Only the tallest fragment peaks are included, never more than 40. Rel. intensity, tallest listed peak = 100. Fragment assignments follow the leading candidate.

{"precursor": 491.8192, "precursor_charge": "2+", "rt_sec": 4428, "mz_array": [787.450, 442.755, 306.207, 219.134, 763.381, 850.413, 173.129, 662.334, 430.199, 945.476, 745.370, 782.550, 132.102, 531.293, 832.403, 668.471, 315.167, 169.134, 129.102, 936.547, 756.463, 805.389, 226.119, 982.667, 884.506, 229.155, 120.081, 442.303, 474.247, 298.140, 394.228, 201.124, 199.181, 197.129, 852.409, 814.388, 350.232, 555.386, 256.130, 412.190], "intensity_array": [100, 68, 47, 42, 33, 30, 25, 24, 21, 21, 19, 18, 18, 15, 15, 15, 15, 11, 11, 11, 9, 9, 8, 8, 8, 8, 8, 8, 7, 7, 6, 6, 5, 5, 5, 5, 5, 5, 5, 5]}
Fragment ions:
668.47	b6+
315.17	y3+
756.46	y7+
442.30	b4+
298.14	y3-NH3+
199.18	a2+
555.39	b5+
Peptide: ILKSILPQA
Posterior probability: 90%
Also possible: none in contention
Modified residues: none
Calculated monoisotopic mass: 981.6223 Da
Bonds covered: 4 of 8
From protein: Short-chain dehydrogenase/reductase 3 (DHRS3, O75911)
Residues: 272-280
Residues the ladder does not order: K3-S4, P7-A9
Another precursor seems to contribute: KPASFMTSI, 2+, precursor 491.26. Ions: y1+ 132.10, y2+ 219.13, b5+ 531.29, b6+ 662.33, b7+ 763.38, b8+ 850.41

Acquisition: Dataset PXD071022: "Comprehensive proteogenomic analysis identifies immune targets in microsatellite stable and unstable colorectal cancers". Sampled organism(s): Homo sapiens. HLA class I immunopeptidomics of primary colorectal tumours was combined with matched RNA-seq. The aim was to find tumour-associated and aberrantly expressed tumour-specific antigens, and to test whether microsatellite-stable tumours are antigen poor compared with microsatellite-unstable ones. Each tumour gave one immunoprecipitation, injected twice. Conditions of this sample: material: primary tumor tissue (colon); clinical group: colorectal adenocarcinoma; extract: HLA class I peptides (W6/32 immunoprecipitation). Undigested sample; no protease applied. Mass spectrometer used: Orbitrap Ascend.